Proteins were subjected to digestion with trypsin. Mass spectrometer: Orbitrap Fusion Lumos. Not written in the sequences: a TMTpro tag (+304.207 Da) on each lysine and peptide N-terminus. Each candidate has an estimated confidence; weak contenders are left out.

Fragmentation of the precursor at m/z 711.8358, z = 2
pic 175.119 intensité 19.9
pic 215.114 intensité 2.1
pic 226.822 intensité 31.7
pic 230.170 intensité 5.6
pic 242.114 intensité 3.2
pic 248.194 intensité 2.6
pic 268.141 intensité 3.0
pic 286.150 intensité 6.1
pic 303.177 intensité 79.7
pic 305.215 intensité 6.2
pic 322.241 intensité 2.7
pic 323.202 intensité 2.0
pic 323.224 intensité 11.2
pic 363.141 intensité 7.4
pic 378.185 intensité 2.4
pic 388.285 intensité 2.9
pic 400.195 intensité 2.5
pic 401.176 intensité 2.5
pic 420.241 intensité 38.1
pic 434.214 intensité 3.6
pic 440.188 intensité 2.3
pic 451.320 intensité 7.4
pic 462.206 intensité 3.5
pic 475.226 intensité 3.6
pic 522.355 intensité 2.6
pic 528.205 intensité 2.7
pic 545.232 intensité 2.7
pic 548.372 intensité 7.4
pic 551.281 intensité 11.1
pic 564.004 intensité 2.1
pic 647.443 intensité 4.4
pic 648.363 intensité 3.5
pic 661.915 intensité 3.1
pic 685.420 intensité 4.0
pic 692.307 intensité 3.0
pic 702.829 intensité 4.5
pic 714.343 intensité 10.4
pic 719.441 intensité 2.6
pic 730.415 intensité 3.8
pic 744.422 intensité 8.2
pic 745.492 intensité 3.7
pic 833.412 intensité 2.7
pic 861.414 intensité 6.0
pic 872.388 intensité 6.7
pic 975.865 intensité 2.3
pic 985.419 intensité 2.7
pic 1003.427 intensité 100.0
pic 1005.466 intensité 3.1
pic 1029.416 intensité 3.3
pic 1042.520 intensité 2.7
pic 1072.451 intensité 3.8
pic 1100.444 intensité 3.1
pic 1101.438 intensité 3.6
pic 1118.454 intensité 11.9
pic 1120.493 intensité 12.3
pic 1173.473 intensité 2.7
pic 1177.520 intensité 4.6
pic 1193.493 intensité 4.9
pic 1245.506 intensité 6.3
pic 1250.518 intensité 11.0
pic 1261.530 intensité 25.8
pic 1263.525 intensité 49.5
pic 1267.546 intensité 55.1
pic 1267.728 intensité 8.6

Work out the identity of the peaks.
y1+ +R (175.119), y3+ +GA (303.177), y5+ +GD (475.226), y8+ +YFS (872.388), y9+ +M (1003.427), b1+ +N(+0.98) (420.241), b2+ +M (551.281), b3+ +Y (714.343), b4+ +F (861.414), b6+ +SG (1005.466), b7+ +D (1120.493), b8+ +G (1177.520), y3-NH3+ (286.150), y4-H2O+ (400.195), y4-NH3+ (401.176), y6-NH3+ (545.232), y9-H2O+ (985.419), a4+ (833.412), p-H2O++ (702.829), cleaved tag (305.215)

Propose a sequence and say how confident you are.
{"N(+0.98)MYFSGDGAR": "near certain, 99%"}

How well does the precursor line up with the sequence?
Error 0.0 ppm vs. calculated m/z 711.8358.

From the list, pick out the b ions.
b1, b2, b3, b4, b6, b7 and b8.